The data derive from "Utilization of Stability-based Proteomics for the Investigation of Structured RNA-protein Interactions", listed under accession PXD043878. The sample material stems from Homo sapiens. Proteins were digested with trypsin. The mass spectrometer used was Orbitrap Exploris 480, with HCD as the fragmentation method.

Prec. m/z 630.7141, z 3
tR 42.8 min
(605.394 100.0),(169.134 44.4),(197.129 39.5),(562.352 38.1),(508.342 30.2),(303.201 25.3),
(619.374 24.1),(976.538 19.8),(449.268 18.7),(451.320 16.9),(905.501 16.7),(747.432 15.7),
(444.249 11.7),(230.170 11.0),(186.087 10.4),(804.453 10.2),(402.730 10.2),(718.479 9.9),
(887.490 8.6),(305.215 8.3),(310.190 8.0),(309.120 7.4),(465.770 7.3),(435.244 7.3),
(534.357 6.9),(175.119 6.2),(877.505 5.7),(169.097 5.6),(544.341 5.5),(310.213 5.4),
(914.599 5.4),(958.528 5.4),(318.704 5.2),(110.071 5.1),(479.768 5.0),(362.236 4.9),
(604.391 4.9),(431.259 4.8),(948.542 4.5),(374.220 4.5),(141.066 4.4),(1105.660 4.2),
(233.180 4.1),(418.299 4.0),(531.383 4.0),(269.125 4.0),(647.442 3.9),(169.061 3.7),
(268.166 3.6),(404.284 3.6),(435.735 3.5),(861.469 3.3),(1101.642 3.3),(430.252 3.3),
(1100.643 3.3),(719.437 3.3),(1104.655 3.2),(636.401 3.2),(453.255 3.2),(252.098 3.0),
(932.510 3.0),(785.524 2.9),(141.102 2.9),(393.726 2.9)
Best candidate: (+304.21)-GSLGQGTAPVLPGK(+304.21) (high)
PTMs: a TMTpro tag on the N-terminus and a TMTpro tag on K14; Chemical formula: C72[13C]14H146N18[15N]4O24; Monoisotopic mass: 1889.1231 Da; Error: -1.4 ppm; Matched intensity: 75%; Measured neutral mass: 1889.120 Da; Order not shown by the fragments: P9-V10
Assignments:
141.102,int(AP-CO)
169.097,int(AP)
169.134,int(PV-CO)
186.087,int(GQ)
197.129,int(PV)
268.166,int(APV)
303.201,y3^2+
305.215,cleaved tag
310.213,int(PVL)
362.236,b1
431.259,b2-H2O
449.268,b2
451.320,y1
508.342,y2
534.357,a3
544.341,b3-H2O
562.352,b3
605.394,y3
619.374,b4
718.479,y4
719.437,a5
747.432,b5
804.453,b6
877.505,a7
887.490,b7-H2O
905.501,b7
914.599,y6
948.542,a8
958.528,b8-H2O
976.538,b8